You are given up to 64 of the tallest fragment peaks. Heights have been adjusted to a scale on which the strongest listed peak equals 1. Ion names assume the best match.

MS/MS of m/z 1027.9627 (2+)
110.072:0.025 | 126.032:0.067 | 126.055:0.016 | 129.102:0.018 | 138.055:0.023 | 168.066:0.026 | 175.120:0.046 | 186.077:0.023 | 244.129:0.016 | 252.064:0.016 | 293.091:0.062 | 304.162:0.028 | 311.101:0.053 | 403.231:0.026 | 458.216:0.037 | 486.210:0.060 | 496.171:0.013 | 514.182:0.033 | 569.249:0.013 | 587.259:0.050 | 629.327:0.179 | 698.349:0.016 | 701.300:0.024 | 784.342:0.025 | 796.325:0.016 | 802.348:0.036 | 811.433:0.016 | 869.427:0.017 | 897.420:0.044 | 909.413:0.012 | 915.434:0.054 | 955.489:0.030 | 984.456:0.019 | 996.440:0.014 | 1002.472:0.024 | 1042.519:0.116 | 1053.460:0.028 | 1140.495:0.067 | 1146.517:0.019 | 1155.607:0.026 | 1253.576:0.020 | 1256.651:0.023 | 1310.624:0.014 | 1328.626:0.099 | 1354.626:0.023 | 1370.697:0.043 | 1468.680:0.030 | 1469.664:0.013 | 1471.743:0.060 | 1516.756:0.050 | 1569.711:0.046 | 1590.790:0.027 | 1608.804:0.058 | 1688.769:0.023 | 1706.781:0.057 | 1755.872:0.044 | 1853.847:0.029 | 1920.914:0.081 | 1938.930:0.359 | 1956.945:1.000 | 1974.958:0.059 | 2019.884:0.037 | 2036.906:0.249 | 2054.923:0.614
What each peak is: 110.072 = imm(H); 175.120 = y1; 304.162 = y2; 403.231 = y3; 458.216 = a4; 486.210 = b4; 569.249 = b5-H2O; 587.259 = b5; 629.327 = y5; 698.349 = y6-H3PO4; 701.300 = b6; 784.342 = b7-H2O; 796.325 = y6; 802.348 = b7; 811.433 = y7-H3PO4; 897.420 = b8-H2O; 909.413 = y7; 915.434 = b8; 955.489 = y9-H3PO4; 984.456 = y17(2+); 996.440 = y8; 1002.472 = b9; 1042.519 = y10-H3PO4; 1053.460 = y9; 1140.495 = y10; 1146.517 = b11; 1155.607 = y11-H3PO4; 1253.576 = y11; 1256.651 = y12-H3PO4; 1328.626 = b13-H3PO4; 1354.626 = y12; 1370.697 = y13-H3PO4; 1468.680 = y13; 1471.743 = y14-H3PO4; 1569.711 = y14; 1608.804 = y15-H3PO4; 1688.769 = y15-H2O; 1706.781 = y15; 1755.872 = y16-H3PO4; 1853.847 = y16; 2054.923 = parent
Best match: SNFHTNTISGSLS[+79.9663]PEVER
Conf.: very high, 99%
Runners-up: none
Modified residues: phosphorylation on S13
Formula: C83H132N25O34P
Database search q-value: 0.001
Observed mass: 2053.911 Da
Residues the ladder does not order: P14-E15

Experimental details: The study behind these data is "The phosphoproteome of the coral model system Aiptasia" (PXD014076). Species: Exaiptasia diaphana. Recorded for this sample: material: whole anemones; extract: TiO2 phosphopeptide enrichment after high pH fractionation. The proteins had been digested by trypsin. These are deconvoluted peaks, so an ion of higher charge, the precursor included, can appear at its 1+ m/z.